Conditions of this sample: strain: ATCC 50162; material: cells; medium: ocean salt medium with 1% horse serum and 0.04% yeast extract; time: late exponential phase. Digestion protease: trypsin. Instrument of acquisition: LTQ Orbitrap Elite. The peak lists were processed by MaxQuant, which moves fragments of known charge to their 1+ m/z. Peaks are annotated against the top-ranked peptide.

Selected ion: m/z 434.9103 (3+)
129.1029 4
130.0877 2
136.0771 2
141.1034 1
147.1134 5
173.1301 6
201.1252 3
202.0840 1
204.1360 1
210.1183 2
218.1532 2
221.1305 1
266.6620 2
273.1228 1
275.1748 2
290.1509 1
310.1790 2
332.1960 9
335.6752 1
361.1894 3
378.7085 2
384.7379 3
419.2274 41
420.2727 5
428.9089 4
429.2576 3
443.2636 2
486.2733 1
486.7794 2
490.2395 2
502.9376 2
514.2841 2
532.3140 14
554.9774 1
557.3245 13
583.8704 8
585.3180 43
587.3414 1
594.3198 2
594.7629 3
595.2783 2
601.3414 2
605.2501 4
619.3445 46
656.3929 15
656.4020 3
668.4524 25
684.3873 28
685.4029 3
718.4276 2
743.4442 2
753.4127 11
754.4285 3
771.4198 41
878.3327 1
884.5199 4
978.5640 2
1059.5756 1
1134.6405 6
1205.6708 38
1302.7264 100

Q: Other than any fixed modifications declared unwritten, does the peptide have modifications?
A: None to report.

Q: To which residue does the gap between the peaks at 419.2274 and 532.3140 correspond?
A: Observed 113.0866, residue mass 113.0841, matched to leucine or isoleucine (L/I).

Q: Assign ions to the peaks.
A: 1302.73: precursor, 619.34: y7, 585.32: b5, 771.42: b7, 419.23: y5, 1205.67: y12, 684.39: b6, 656.39: a6, 532.31: y6, 557.32: a5, 753.41: b7-H2O, 332.20: y4, 1134.64: y11, 147.11: y1, 129.10: y1-H2O, 428.91: precursor-H2O 3+, 884.52: b8, 201.13: y2-NH3, 275.17: y3, 210.12: y5 2+, 718.43: y8, 218.15: y2, 266.66: y6 2+, 601.34: y7-H2O, 310.18: y7 2+, 136.08: immonium Y, 130.09: y1-NH3, 486.78: b9 2+ M+1, 202.08: SGG internal, 486.27: b9 2+, 141.10: a2, 273.12: SGGA internal

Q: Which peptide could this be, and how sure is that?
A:
1) PARPYVSISGGAK - high, 99%

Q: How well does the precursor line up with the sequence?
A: The theoretical value, m/z 434.9103, yields a relative error of -0.1 ppm.

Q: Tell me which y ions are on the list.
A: y1, y2, y3, y4, y5, y6, y7, y8, y11 and y12.

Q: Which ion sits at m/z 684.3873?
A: The peak at m/z 684.3873 is the ion b6, which here means the first 6 residues (PARPYV), charge 1+.